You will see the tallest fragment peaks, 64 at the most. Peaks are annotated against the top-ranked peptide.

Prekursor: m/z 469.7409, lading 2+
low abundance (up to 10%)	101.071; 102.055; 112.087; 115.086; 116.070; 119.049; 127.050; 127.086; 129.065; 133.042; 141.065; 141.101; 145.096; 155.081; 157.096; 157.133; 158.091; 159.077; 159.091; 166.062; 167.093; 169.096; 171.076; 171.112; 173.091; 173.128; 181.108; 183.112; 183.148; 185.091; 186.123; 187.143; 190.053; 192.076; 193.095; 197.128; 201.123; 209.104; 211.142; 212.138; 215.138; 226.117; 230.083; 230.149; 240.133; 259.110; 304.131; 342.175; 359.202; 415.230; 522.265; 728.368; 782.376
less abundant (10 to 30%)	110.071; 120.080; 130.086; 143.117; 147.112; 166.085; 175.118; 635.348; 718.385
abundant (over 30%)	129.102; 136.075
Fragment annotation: {"112.087": "Imm-R-NH3", "129.102": "a(1)", "136.075": "Imm-Y", "157.096": "b(1)", "158.091": "y(1)-NH3", "175.118": "y(1)", "185.091": "internal PS", "240.133": "b(2)-CH4SO", "304.131": "b(2)", "342.175": "y(3)-NH3", "359.202": "y(3)", "522.265": "y(4)", "635.348": "y(5)", "718.385": "y(6)-CH4SO", "782.376": "y(6)"}
First choice: [Carbamidomethyl]-VM[Oxidation]LYPSR
Match confidence: probable
Competing matches: none
Mods: carbamidomethylation on the N-terminus and oxidation on M2
Calculated mass: 937.4691 Da
Matched intensity: 45%
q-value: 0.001
Protein: Large ribosomal subunit protein eL33 (RPL35A, P18077)
Neutral mass: 937.467 Da

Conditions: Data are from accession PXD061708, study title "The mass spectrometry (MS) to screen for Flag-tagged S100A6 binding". Sample origin: Homo sapiens. Recorded for this sample: strain: HEK-293T; material: cell lysate; treatment: anti-Flag pull-down of Flag-S100A6; genotype: overexpression of Flag-S100A6; extract: anti-Flag immunoprecipitate, SDS-PAGE gel band. Digestion was done with trypsin. The spectra come from Q Exactive, and fragmentation was by HCD.